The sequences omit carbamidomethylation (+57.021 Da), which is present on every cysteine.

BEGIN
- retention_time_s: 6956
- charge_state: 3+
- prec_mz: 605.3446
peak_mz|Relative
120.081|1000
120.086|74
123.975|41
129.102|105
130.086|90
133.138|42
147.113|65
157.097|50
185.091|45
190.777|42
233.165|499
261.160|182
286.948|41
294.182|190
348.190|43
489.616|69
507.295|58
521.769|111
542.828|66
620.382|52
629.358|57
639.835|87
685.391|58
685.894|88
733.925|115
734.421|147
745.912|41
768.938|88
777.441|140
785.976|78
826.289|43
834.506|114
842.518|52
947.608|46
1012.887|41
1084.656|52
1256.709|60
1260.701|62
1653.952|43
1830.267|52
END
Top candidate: FLSPLGDHITLLNVFK
Chance of being right: 0.99
PTMs: none
Molecular formula: C87H136N20O22
Error: -1.0 ppm
Intensity explained: 79%
Bond coverage: 11 of 15
Protein's organism: Trichoplusia ni
Neutral mass: 1813.012 Da
Residues whose order the peaks leave open: F1-L2, G6-D7, T10-L11, N13-V14
Marked peaks: 120.081: imm. F, 129.102: y1-H2O, 130.086: y1-NH3, 147.113: y1, 157.097: int SP-CO, 185.091: int SP, 233.165: a2, 261.160: b2, 294.182: y2, 348.190: b3, 489.616: y13+++, 507.295: y4, 542.828: y9++, 620.382: y5, 685.391: y12++, 685.894: y12++ iso1, 733.925: y13++, 734.421: y13++ iso1, 768.938: y14-NH3++, 777.441: y14++, 834.506: y7, 947.608: y8, 1084.656: y9, 1256.709: y11

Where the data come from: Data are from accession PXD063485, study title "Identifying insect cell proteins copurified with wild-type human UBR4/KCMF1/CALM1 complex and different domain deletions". Sample species: Trichoplusia ni. Experimental condition: strain: High Five cells; material: purified recombinant human UBR4/KCMF1/CALM1 complex with copurified insect proteins; extract: HisTrap affinity and size-exclusion purification. Proteolysis was carried out with trypsin. Fragmentation was carried out by HCD, with Orbitrap Exploris 480 as the instrument.